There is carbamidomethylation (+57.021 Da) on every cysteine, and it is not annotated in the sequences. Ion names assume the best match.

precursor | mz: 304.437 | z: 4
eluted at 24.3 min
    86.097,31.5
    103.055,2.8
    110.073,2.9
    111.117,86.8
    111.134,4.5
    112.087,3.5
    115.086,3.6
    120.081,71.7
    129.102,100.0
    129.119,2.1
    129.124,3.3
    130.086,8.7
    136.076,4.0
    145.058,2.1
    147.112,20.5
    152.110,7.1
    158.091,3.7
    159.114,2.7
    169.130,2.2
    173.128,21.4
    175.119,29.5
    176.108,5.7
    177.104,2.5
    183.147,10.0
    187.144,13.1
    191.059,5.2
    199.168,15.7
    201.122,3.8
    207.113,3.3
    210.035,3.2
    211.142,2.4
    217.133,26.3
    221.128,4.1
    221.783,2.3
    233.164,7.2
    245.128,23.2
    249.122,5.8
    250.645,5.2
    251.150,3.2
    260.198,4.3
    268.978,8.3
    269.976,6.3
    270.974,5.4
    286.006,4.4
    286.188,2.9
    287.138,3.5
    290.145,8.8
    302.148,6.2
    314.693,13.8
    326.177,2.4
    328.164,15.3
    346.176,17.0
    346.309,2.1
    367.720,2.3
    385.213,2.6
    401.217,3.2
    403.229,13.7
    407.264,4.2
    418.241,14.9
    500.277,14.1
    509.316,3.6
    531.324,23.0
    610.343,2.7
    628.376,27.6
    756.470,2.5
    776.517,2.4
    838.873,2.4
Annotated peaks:
  86.097 imm(L/I)
  112.087 imm(R-NH3)
  120.081 imm(F)
  129.102 y1-H2O
  130.086 y1-NH3
  147.112 y1
  152.110 y2++
  217.133 a2
  245.128 b2
  286.188 y2-NH3
  314.693 y5++
  328.164 b3-H2O
  346.176 b3
  401.217 y3-NH3
  418.241 y3
  531.324 y4
  628.376 y5
  756.470 y6
Best candidate: PFTIKPLDRK
Probability correct: 99%
Runners-up: n/a
Theoretical neutral mass: 1213.7183 Da; Backbone bonds with an ion: 8 of 9; Source protein: Transketolase (Tkt, P40142); Protein positions: 534-543; Protein's organism: Mus musculus; Measured neutral mass: 1213.719 Da

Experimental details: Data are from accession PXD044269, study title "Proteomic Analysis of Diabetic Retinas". Sample species: Mus musculus. Experimental condition: strain: C57BL/6J; material: retina; extract: global proteome (no glycan enrichment). Proteolysis: trypsin. MS instrument: LTQ Orbitrap Velos | fragmentation: HCD.